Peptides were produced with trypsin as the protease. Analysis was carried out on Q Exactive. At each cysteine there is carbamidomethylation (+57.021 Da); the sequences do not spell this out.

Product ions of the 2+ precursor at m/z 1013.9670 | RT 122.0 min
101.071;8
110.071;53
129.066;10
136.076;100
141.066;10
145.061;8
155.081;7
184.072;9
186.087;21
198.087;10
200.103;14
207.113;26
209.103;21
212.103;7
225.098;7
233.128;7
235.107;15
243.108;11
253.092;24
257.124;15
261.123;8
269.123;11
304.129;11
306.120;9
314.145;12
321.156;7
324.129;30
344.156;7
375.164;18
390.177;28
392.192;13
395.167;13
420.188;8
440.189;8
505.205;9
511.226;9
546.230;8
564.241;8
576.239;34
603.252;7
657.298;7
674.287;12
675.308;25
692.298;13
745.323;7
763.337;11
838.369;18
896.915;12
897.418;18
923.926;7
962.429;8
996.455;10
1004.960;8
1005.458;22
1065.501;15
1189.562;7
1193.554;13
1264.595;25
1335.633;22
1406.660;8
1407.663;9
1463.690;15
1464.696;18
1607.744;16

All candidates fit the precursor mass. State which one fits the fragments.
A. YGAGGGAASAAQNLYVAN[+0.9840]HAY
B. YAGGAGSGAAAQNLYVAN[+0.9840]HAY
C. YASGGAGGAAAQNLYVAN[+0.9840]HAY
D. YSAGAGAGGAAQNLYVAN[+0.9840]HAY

Selected: B, YAGGAGSGAAAQNLYVAN[+0.9840]HAY. Ion matches (b and y): 13 for A, 20 for B, 18 for C and 13 for D.

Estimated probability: 99%
Labelled peaks: 101.071 = immonium Q, 110.071 = immonium H, 129.066 = AG internal, 136.076 = immonium Y, 145.061 = GS internal, 186.087 = AGG internal, 200.103 = AQ internal, 207.113 = a2, 209.103 = HA internal, 225.098 = N[+0.9840]H-CO internal, 235.107 = b2, 243.108 = QN internal, 253.092 = N[+0.9840]H internal, 257.124 = AGGA internal, 314.145 = AQN internal, 324.129 = AN[+0.9840]H internal, 390.177 = y3, 392.192 = a5, 395.167 = AN[+0.9840]HA internal, 420.188 = b5, 505.205 = y4, 546.230 = b7-H2O, 564.241 = b7, 576.239 = y5, 603.252 = b8-H2O, 674.287 = b9-H2O, 675.308 = y6, 692.298 = b9, 745.323 = b10-H2O, 763.337 = b10, 838.369 = y7, 896.915 = y19 2+, 897.418 = y19 2+ isotope, 923.926 = y20-NH3 2+, 962.429 = b12, 1004.960 = precursor-H2O 2+, 1005.458 = precursor-NH3 2+, 1065.501 = y9, 1189.562 = b14, 1193.554 = y10, 1264.595 = y11, 1335.633 = y12, 1406.660 = y13, 1407.663 = y13 isotope, 1463.690 = y14, 1464.696 = y14 isotope, 1607.744 = y16